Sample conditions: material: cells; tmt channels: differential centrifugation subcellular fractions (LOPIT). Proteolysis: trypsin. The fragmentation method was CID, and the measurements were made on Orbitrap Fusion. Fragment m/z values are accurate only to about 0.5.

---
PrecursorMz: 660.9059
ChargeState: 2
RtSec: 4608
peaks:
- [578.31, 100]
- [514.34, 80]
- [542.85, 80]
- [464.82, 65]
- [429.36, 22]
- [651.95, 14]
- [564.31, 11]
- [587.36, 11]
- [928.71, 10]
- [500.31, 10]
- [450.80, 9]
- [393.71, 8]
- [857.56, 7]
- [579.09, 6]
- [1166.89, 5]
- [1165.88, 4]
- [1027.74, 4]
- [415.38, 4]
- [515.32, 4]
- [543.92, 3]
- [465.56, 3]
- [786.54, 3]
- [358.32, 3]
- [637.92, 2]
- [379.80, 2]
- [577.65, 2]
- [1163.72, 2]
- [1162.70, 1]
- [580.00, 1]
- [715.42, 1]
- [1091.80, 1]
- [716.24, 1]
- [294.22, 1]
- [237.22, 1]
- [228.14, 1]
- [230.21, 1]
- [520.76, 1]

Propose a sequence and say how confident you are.
[TMT6plex]-K[TMT6plex]QAAAVGAF
Confidence: 99%

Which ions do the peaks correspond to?
* 237.22 = y(2)
* 294.22 = y(3)
* 587.36 = b(1)
* 786.54 = b(3)
* 857.56 = b(4)
* 429.36 = b(4)²⁺
* 928.71 = b(5)
* 464.82 = b(5)²⁺
* 1027.74 = b(6)
* 514.34 = b(6)²⁺
* 542.85 = b(7)²⁺
* 578.31 = b(8)²⁺
* 651.95 = p-H2O²⁺

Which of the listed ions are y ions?
y2 and y3.

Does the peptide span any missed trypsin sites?
The chain stayed uncut after K1, which makes 1.

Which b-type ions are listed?
b1, b3, b4, b5, b6, b7 and b8.

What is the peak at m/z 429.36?
At m/z 429.36: b(4)²⁺, corresponding to the first 4 residues (KQAA), charge 2+.